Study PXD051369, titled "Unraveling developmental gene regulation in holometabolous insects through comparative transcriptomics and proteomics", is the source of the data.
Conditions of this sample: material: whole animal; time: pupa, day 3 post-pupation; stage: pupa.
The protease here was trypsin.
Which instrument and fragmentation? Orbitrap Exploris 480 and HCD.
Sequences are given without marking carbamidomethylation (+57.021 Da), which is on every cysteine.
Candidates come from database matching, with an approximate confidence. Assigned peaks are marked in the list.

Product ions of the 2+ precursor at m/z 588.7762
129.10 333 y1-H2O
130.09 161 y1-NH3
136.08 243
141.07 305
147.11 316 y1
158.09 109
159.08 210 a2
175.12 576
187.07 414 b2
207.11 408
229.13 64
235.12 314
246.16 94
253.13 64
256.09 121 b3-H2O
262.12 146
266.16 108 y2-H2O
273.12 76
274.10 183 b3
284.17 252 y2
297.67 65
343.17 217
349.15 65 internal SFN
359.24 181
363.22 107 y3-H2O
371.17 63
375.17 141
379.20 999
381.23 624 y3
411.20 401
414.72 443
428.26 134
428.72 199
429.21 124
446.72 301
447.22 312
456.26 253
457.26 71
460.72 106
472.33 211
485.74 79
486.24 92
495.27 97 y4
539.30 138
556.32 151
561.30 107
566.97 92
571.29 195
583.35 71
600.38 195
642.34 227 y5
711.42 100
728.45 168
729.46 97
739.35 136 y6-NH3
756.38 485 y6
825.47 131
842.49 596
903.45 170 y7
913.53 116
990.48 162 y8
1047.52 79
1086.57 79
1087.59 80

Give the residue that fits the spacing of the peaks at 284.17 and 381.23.
They sit 97.06 apart, and that matches proline (P) (residue mass 97.05).

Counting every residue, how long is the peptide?
Residue count: 10.

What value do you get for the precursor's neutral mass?
Using (m/z − 1.00728) × 2, the mass is 1175.538 Da.

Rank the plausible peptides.
ADSFNFNPHK
Estimated probability: 99%